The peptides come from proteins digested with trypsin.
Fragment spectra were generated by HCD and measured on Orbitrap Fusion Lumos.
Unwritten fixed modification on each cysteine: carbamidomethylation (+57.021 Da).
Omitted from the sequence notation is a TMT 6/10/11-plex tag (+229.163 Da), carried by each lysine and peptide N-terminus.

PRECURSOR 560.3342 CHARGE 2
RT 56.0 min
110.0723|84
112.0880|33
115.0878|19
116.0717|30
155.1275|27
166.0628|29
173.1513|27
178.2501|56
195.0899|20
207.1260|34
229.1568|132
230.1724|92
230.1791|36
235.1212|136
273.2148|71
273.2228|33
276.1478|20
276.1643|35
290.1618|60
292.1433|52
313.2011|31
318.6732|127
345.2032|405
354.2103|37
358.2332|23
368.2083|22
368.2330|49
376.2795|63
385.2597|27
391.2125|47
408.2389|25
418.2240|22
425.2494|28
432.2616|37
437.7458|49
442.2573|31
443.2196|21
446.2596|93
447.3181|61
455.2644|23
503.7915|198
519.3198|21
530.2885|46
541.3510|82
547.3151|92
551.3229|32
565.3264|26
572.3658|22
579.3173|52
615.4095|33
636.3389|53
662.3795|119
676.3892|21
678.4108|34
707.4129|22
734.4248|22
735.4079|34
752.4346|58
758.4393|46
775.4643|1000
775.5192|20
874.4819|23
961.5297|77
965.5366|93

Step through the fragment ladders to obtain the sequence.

At charge 2+, a precursor m/z of 560.3342 gives a neutral mass of 1118.654 Da.

Take water plus a proton (19.018) as the start and read the y series from the C-terminus:
y2 229.1568: +210.1390 = a gap that could be L/I + P
y3 385.2597: +156.1029 = R
y(n) 541.3510: +156.0913 = a gap that could be R, or G + V
y(n) 678.4108: +137.0598 = H
y(n) 775.4643: +97.0535 = P
The gap from the last y ion to the whole peptide (MH+) is 344.20, which corresponds to D with the terminal +229.16

b ladder (N-terminus first), start = proton (1.007):
b1 345.2032: +344.1959 = D with the terminal +229.16
b2 442.2573: +97.0541 = P
b3 579.3173: +137.0600 = H
b4 636.3389: +57.0216 = G
b5 735.4079: +99.0690 = V
Last b -> MH+ - H2O (whole peptide): 366.24 = residues left unassigned

These singly charged ions give only part of the sequence: DPHGVR<210.1390>.

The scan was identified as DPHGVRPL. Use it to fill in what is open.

The gap of 210.1390 is PL, calculated 210.137.
Total: 1118.640 Da calculated, 1118.654 Da from the precursor.

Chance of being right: 0.98
Peak identities: {"110.07": "Imm-H", "112.09": "Imm-R-NH3", "195.09": "internal-HG", "207.13": "internal-PH-CO", "229.16": "y_2", "230.17": "whole tag", "235.12": "internal-PH", "292.14": "internal-PHG", "313.20": "internal-GVR", "318.67": "b_4^2", "345.20": "b_1", "368.21": "b_5^2", "368.23": "y_3-NH3", "385.26": "y_3", "391.21": "internal-PHGV", "437.75": "b_6-NH3^2", "442.26": "b_2", "446.26": "b_6^2", "541.35": "y_5", "547.32": "internal-PHGVR", "551.32": "p-H2O^2", "579.32": "b_3", "636.34": "b_4", "678.41": "y_6", "707.41": "a_5", "735.41": "b_5", "758.44": "y_7-NH3", "775.46": "y_7", "874.48": "b_6-NH3"}